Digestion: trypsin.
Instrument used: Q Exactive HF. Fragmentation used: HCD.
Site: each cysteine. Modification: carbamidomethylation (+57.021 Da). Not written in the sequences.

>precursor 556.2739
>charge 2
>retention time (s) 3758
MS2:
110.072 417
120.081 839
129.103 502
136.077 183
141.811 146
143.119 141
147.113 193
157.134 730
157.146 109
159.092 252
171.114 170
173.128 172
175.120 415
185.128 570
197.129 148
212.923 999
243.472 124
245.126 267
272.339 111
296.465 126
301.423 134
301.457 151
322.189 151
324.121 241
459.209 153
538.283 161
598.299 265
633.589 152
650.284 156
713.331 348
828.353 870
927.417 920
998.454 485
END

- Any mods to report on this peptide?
  Nope.

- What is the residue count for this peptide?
  9 residues long.

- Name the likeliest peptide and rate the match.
  1. LAVDDFEFR | high

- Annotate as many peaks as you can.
  120.081 imm F, 143.119 int(AV-CO), 157.134 a2, 171.114 int(AV), 175.120 y1, 185.128 b2, 322.189 y2, 598.299 y4, 713.331 y5, 828.353 y6, 927.417 y7, 998.454 y8

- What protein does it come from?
  Importin-11 (ipo11, A0A286Y8U4), residues 541 to 549.

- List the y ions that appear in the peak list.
  y1, y2, y4, y5, y6, y7 and y8.

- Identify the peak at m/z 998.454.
  You are looking at y8 at m/z 998.454, which corresponds to the last 8 residues (AVDDFEFR), charge 1+.